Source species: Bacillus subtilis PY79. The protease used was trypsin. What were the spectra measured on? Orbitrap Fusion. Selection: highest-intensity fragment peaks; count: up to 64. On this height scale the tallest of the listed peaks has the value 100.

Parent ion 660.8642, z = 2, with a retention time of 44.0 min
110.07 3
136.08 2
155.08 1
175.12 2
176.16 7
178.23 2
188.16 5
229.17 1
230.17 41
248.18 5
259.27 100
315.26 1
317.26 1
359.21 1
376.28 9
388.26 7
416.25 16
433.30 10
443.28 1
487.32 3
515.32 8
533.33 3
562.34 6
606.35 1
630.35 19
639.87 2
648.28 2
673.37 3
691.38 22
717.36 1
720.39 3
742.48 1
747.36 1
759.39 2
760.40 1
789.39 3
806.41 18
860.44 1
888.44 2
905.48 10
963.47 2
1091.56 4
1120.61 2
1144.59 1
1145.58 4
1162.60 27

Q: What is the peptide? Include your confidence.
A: [+229.1629]-WVN[+0.9840]EEGK[+229.1629]
Probability correct: 99%

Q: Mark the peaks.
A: {"y1": 376.28, "y2": 433.30, "y3": 562.34, "y4": 691.38, "y5": 806.41, "y6": 905.48, "b1": 416.25, "b2": 515.32, "b3": 630.35, "b4": 759.39, "b5": 888.44, "y4-H2O": 673.37, "y5-NH3": 789.39, "a1": 388.26, "a2": 487.32, "a5": 860.44, "tag ion": 230.17}